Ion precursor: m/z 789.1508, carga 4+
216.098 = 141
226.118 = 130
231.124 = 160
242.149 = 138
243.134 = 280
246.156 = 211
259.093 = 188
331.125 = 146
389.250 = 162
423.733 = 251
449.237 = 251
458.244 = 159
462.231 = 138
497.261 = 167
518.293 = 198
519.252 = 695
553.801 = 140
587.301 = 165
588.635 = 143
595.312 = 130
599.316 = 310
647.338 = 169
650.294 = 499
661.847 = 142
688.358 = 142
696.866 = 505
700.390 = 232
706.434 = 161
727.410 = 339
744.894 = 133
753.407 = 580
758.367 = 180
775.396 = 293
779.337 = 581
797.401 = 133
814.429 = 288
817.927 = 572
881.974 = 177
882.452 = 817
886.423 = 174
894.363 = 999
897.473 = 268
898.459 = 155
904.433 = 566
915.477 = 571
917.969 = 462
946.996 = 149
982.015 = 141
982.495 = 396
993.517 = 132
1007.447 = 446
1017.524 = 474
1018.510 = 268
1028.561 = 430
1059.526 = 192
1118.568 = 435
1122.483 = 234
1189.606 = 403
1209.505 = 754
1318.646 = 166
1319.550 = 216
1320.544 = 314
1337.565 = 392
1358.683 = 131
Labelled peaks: nothing assigned
Call: unidentified
Neutral mass: 3152.574 Da

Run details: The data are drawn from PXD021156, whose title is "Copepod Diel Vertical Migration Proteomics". The origin of the sample is Pleuromamma xiphias. Experimental condition: material: whole body (single copepod); setting: open ocean, subtropical Atlantic, plankton tow. enzyme=trypsin. Instrument used: Q Exactive. Fragmentation used: HCD.